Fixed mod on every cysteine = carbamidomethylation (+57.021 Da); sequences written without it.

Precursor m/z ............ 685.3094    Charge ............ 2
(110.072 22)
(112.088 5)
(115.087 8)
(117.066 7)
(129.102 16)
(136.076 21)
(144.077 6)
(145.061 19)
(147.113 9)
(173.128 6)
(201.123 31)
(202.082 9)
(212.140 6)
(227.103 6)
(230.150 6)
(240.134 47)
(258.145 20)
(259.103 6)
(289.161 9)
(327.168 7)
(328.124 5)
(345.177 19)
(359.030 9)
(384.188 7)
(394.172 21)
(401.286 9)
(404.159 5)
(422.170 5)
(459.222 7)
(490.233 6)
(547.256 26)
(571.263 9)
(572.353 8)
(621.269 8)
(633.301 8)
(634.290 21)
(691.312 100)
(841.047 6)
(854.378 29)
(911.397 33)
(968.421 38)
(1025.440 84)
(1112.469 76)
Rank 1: GSISGGGYGSGGGSGGR
Reliability: 0.99
Modifications: none; Precursor error: +1.8 ppm; Intensity explained: 79%; Bonds covered: 11 of 16; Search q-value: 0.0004; Protein's organism: Homo sapiens; Peptide ends: one end was not made by the enzyme
Annotation:
mz,ion
691.312,y(9)+
1025.440,y(13)+
1112.469,y(14)+
240.134,b(3)-H2O+
968.421,y(12)+
911.397,y(11)+
201.123,internal SI
854.378,y(10)+
547.256,y(7)+
136.076,immonium Y
634.290,y(8)+
258.145,b(3)+
145.061,b(2)+
345.177,b(4)+
289.161,y(3)+
202.082,internal SGG
327.168,b(4)-H2O+
117.066,a(2)+
459.222,b(6)+
384.188,b(5)-H2O+
173.128,internal SI-CO
259.103,internal SGGG
490.233,y(6)+
230.150,a(3)+
112.088,immonium R-NH3

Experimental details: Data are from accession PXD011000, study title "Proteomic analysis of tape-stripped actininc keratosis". The sample analysed here came from Homo sapiens. The sample: material: skin stratum corneum (tape strip); clinical group: normal skin. The peptides result from digestion with trypsin. Note that the data were acquired on Q Exactive with HCD fragmentation.